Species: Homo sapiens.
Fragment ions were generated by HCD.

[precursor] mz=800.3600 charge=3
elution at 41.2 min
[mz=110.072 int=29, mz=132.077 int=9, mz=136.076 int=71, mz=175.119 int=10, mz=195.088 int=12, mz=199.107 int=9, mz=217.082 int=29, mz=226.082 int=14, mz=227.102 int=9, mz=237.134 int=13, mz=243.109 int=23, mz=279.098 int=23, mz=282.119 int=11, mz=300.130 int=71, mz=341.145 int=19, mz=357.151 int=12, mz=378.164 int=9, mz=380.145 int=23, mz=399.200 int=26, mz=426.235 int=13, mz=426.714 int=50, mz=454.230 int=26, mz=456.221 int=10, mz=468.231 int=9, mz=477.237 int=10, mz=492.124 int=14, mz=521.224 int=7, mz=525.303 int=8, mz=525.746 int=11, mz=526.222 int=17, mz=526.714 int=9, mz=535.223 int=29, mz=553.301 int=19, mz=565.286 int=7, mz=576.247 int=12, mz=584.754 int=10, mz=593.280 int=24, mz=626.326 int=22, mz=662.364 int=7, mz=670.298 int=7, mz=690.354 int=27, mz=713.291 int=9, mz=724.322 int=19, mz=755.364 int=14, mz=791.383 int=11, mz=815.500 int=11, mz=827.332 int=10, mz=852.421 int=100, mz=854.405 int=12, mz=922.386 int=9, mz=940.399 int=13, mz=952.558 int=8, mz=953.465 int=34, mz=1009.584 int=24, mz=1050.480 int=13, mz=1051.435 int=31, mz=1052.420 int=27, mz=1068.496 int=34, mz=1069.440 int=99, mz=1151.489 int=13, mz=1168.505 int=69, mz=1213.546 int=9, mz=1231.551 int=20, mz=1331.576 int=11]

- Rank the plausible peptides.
  NQNVHMESEVYDTPENIVHGS [99%]

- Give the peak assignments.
  300.130 y3, 399.200 y4, 626.326 y6, 755.364 y7, 852.421 y8, 426.714 y8^2, 953.465 y9, 477.237 y9^2, 1068.496 y10, 1231.551 y11, 243.109 b2, 357.151 b3, 456.221 b4, 593.280 b5, 724.322 b6, 940.399 b8, 1069.440 b9, 535.223 b9^2, 1168.505 b10, 584.754 b10^2, 1331.576 b11, 1050.480 b18^2, 282.119 y3-18, 468.231 y9-18^2, 525.746 y10-18^2, 1213.546 y11-18, 226.082 b2-17, 576.247 b5-17, 922.386 b8-18, 1051.435 b9-18, 1052.420 b9-17, 526.222 b9-18^2, 526.714 b9-17^2, 1151.489 b10-17, 565.286 a5, 195.088 int HG, 199.107 int TP, 217.082 int ES, 227.102 int PE, 237.134 int VH, 279.098 int YD, 341.145 int PEN, 378.164 int VYD, 380.145 int YDT, 454.230 int PENI, 553.301 int PENIV, 690.354 int PENIVH, 110.072 immonium H, 136.076 immonium Y